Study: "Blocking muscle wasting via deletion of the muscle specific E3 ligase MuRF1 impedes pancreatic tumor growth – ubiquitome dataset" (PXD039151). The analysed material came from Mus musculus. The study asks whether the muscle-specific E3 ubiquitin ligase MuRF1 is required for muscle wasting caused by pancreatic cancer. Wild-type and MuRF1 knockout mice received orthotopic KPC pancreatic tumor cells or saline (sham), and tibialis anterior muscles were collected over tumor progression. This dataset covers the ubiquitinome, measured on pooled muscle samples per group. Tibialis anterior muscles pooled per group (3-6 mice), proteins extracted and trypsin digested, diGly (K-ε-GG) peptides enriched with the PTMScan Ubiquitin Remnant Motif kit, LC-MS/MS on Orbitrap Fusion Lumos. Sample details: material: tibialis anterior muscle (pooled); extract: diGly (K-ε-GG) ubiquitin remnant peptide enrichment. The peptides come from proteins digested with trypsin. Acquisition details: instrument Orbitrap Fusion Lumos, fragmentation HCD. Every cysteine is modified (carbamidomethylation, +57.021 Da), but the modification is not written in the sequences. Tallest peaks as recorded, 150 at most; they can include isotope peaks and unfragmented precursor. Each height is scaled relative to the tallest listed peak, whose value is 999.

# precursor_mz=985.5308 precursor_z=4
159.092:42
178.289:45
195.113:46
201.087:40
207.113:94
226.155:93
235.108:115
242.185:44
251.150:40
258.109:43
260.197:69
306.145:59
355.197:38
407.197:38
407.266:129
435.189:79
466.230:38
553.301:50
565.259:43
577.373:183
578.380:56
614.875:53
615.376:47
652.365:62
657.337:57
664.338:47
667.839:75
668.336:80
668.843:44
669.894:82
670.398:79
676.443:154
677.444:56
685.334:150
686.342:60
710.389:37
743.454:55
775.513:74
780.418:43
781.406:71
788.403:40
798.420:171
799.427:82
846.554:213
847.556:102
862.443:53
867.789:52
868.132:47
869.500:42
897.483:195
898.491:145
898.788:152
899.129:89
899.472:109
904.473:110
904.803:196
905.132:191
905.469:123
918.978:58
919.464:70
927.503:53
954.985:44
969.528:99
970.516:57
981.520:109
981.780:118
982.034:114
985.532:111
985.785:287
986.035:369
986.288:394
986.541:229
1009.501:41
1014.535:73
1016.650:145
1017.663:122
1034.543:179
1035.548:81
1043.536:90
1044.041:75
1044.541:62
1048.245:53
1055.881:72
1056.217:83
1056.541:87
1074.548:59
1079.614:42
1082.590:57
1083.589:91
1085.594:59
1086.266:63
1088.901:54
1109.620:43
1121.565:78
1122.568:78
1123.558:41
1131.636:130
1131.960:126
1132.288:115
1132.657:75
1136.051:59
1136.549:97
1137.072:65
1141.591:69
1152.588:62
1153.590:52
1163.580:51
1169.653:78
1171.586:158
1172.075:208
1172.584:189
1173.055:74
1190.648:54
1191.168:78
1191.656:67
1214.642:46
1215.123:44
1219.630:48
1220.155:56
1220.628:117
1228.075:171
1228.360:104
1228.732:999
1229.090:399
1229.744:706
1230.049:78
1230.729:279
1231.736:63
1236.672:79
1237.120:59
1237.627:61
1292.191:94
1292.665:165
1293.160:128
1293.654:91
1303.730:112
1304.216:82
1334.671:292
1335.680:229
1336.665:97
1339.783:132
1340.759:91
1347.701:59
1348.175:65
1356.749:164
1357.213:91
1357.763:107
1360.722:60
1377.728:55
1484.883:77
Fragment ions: imm(W) = 159.092; internal AE = 201.087; a2 = 207.113; internal PK = 226.155; b2 = 235.108; y2-18 = 242.185; internal LH = 251.150; internal GEA = 258.109; y2 = 260.197; b3 = 306.145; a4 = 407.197; y3 = 407.266; b4 = 435.189; internal PDGIAV = 553.301; y5 = 577.373; y5 M+1 = 578.380; y12^2+ = 614.875; y12^2+ M+1 = 615.376; a6 = 657.337; b11^2+ = 667.839; b11^2+ M+1 = 668.336; b11^2+ M+2 = 668.843; y13-18^2+ = 669.894; y13-18^2+ M+1 = 670.398; y6 = 676.443; y6 M+1 = 677.444; b6 = 685.334; b6 M+1 = 686.342; y7 = 775.513; b13^2+ = 780.418; b7 = 798.420; b7 M+1 = 799.427; y8 = 846.554; y8 M+1 = 847.556; b8 = 897.483; b8 M+1 = 898.491; b23^3+ = 904.473; b23^3+ M+1 = 904.803; b23^3+ M+2 = 905.132; b23^3+ M+3 = 905.469; b15^2+ = 918.978; precursor^4+ = 985.532; precursor^4+ M+1 = 985.785; precursor^4+ M+2 = 986.035; precursor^4+ M+3 = 986.288; y10 = 1016.650; b9 = 1034.543; b9 M+1 = 1035.548; y29^3+ = 1085.594; b30^3+ = 1121.565; b19^2+ = 1136.051; b19^2+ M+1 = 1136.549; b20^2+ = 1171.586; y22^2+ = 1190.648; b10 = 1220.628; y12 = 1228.732; y12 M+1 = 1229.744; b22^2+ = 1292.191; b11 = 1334.671; b11 M+1 = 1335.680; y13-17 = 1339.783; b23-17^2+ = 1347.701; y14 = 1484.883
Likeliest peptide: YAAELHLVHWNPKYNTFGEALKQPDGIAVVGIFLK (prob. 99%)
Molecular formula: C187H280N46O48
Bonds covered: 23 of 34
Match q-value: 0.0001
Observed mass: 3938.094 Da